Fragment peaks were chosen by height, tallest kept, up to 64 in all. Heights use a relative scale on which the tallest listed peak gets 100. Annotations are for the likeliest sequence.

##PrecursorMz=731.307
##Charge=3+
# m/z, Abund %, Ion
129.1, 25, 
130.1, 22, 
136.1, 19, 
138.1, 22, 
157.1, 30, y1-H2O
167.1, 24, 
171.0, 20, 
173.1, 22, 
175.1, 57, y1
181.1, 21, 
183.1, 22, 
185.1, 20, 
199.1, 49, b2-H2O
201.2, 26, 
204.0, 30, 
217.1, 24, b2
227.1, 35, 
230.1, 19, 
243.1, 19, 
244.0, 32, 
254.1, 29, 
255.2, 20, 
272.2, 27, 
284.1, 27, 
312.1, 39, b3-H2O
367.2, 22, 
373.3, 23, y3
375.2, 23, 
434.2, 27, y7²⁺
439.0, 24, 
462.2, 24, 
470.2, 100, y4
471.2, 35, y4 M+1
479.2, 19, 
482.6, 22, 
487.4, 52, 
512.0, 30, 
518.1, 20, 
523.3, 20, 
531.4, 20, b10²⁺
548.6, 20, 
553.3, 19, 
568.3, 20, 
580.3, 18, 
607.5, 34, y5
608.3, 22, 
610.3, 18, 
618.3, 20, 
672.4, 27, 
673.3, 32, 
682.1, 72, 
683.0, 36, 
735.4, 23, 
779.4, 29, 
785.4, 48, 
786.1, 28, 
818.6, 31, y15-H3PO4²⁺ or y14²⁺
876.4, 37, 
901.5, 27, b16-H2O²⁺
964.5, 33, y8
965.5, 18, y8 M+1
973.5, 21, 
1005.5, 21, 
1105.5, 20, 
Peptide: ESLEPSSMEAS[Phospho]PEMHPPTR (moderate); or ESLEPS[Phospho]SMEASPEMHPPTR (very low); or ESLEPSS[Phospho]MEASPEMHPPTR (very low)
From protein: Brain-enriched guanylate kinase-associated protein (Begain, Q68EF6); Protein positions: 550-568; Protein's organism: Mus musculus; Observed mass: 2190.899 Da

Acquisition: Sample species: Mus musculus. Note that the instrument was Orbitrap Fusion Lumos. The fragment scans are low resolution (about ±0.5 m/z).